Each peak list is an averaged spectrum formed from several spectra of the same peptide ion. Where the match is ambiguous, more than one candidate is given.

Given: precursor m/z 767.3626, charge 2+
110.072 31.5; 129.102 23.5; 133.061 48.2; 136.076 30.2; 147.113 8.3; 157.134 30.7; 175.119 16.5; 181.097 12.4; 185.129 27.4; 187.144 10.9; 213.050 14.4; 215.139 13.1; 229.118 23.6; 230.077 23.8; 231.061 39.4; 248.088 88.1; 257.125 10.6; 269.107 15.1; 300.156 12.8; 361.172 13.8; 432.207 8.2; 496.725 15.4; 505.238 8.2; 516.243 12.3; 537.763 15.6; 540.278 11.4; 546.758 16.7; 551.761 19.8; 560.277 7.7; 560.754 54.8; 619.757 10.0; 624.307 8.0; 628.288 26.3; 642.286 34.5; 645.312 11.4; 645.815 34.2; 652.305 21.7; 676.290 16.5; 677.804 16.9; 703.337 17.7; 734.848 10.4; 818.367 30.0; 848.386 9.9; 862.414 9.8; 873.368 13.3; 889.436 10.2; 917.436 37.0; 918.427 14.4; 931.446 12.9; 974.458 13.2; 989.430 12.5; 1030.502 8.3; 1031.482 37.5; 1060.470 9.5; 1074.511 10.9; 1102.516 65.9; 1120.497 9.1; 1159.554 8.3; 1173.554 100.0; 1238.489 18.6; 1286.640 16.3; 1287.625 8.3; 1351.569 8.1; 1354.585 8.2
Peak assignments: imm H (110.072), y(1) (133.061), imm Y (136.076), internal AI-CO (157.134), internal AI (185.129), a(2) (187.144), b(2) (215.139), internal ID (229.118), y(2)-H2O (230.077), y(2)-NH3 (231.061), y(2) (248.088), internal GGAA (257.125), internal AID (300.156), y(3) (361.172), y(4) (432.207), b(10)++ (516.243), b(5) (540.278), b(11)++ (551.761), b(6) (703.337), b(7) (818.367), a(8) (889.436), b(8) (917.436), b(8) iso1 (918.427), b(9) (974.458), b(10) (1031.482), a(11) (1074.511), b(11) (1102.516), b(12) (1173.554), b(13) (1286.640), b(13) iso1 (1287.625)
ID: ITTSHYDVGGAAIDN
Certainty: 0.99
Mods: none
Intensity explained: 61%
Bonds covered: 11 of 14
Species: Escherichia coli

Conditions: Biological source: Escherichia coli. Fragmented using HCD.